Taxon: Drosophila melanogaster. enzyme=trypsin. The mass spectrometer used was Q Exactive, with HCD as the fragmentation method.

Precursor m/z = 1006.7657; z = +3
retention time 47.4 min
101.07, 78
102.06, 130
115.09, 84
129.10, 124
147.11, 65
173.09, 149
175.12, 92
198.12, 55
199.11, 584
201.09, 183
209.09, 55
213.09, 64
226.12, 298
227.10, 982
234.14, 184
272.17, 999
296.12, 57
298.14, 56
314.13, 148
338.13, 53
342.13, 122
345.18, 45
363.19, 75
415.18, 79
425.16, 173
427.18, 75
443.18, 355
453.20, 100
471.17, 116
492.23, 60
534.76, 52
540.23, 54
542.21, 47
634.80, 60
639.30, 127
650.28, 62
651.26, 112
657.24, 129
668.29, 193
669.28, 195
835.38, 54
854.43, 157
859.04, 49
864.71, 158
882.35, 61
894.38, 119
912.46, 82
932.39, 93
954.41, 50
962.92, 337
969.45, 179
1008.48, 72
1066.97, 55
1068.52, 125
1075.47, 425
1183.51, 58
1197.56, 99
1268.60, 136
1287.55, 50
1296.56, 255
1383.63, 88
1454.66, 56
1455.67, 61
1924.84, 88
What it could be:
1. AEPEPESEPQPDEEADAEVDSKFEESK [firm]
PTMs: none | Molecular formula: C126H188N30O56 | Calculated mass: 3017.2785 Da | Intensity explained: 54% | Cleavages seen: 18 of 26 | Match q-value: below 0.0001 | Stretches of unproven order: A1-E2, P5-E6, S7-E8, P9-Q10, P11-E14, S21-K22
Ions assigned:
1075.47	y19^2
443.18	EPES internal
962.92	y17^2
1296.56	y23^2
669.28	PEPESE internal
668.29	PESEPQ internal
234.14	y2
201.09	b2
969.45	y8
854.43	y7
173.09	a2
314.13	PES internal
1268.60	y11
102.06	E immonium
657.24	PDEEAD internal
639.30	y5
1068.52	y9
129.10	y1-H2O
342.13	PDE internal
471.17	PDEE internal
1197.56	y10
1383.63	y12
1924.84	y17
415.18	DAEV internal
101.07	Q immonium
427.18	b4
363.19	y3
147.11	y1
1455.67	y13 13C
492.23	y4
634.80	y11^2
1183.51	y21^2
296.12	PES-H2O internal
1454.66	y13
298.14	b3
1066.97	y19-NH3^2
540.23	PEPES internal
534.76	y9^2
954.41	y17-NH3^2
1287.55	y23-H2O^2
542.21	PDEEA internal
345.18	y3-H2O